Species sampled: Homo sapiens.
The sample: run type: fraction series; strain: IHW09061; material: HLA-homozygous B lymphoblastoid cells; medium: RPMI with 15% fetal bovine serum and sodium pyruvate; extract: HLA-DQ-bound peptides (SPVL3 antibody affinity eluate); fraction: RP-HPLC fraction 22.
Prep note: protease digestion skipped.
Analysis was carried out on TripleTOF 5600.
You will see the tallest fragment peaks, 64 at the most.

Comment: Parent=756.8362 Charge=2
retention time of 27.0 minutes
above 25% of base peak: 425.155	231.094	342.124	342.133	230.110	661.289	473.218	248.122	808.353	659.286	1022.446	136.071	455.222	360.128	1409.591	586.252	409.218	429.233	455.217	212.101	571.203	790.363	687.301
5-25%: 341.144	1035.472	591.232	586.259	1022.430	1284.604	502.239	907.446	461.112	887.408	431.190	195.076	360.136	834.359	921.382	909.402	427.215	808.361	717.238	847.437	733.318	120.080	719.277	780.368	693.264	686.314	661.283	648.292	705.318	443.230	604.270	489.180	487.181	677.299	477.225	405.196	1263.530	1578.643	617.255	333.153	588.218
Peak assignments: F immonium = 120.080; y2-H2O = 230.110; b2 = 231.094; y2 = 248.122; b3-H2O = 342.133; b3 = 360.136; ELMG internal = 431.190; b4-H2O = 455.217; b4 = 473.218; DDQQ internal = 487.181; b5-H2O = 586.252; y5-H2O = 588.218; b5 = 604.270; b6 = 661.289; y6-H2O = 687.301; y6 = 705.318; a7 = 780.368; b7-H2O = 790.363; b7 = 808.353; y7-H2O = 834.359; b8 = 907.446; y8 = 909.402; y9-H2O = 1022.430; b9 = 1022.446
Plausible peptides: {"ETELMGFVDDQQT": "99%"}
Modified residues: none | Precursor error: +8.5 ppm | Share of listed intensity explained: 43% | Observed mass: 1511.658 Da